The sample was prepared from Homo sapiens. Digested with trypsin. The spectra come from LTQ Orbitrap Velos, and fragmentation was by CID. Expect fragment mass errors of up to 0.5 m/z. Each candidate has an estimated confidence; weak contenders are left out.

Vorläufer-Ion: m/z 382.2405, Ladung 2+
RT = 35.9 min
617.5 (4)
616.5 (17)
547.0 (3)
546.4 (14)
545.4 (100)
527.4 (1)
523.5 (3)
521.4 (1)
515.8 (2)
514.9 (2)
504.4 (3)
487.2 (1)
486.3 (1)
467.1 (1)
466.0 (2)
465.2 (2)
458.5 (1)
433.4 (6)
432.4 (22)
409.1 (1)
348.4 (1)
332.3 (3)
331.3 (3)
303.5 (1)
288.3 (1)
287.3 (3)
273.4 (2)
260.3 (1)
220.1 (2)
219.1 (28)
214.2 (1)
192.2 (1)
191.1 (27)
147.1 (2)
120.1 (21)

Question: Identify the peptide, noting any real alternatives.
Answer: FAITAIK (secure)

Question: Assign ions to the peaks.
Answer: 191.1 -> a2, 219.1 -> b2, 331.3 -> y3, 332.3 -> b3, 432.4 -> y4, 504.4 -> b5, 545.4 -> y5, 546.4 -> y5 M+1, 616.5 -> y6, 617.5 -> b6

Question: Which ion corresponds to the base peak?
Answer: At m/z 545.4 the ion is y5, which denotes the last 5 residues (ITAIK), charge 1+.

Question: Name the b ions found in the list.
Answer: b2, b3, b5 and b6.

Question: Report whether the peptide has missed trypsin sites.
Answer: Count: 0.